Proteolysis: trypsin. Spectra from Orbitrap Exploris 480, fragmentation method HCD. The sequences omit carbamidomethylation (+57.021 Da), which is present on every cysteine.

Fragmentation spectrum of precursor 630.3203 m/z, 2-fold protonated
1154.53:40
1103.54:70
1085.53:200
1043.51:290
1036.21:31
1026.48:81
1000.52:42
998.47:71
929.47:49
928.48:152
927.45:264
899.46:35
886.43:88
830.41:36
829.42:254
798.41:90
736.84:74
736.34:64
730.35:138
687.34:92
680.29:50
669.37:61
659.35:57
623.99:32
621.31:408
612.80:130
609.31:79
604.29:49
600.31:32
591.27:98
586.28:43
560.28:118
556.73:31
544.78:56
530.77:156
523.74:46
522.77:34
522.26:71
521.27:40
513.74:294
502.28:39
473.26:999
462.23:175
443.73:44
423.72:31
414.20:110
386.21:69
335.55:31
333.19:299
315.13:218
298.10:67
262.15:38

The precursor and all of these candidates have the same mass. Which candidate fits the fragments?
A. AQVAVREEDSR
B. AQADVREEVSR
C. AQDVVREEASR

C = AQDVVREEASR.

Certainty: 99%
Ions assigned: y2 (262.15), b3 (315.13), y3 (333.19), a4 (386.21), b4 (414.20), y7++ (423.72), y4 (462.23), y8++ (473.26), y9-NH3++ (522.26), y9++ (530.77), y10-NH3++ (586.28), y5 (591.27), prec-H2O++ (621.31), b6 (669.37), y6-NH3 (730.35), b7 (798.41), y7-NH3 (829.42), a8 (899.46), b8 (927.45), y8-NH3 (928.48), y9-NH3 (1043.51), b10 (1085.53)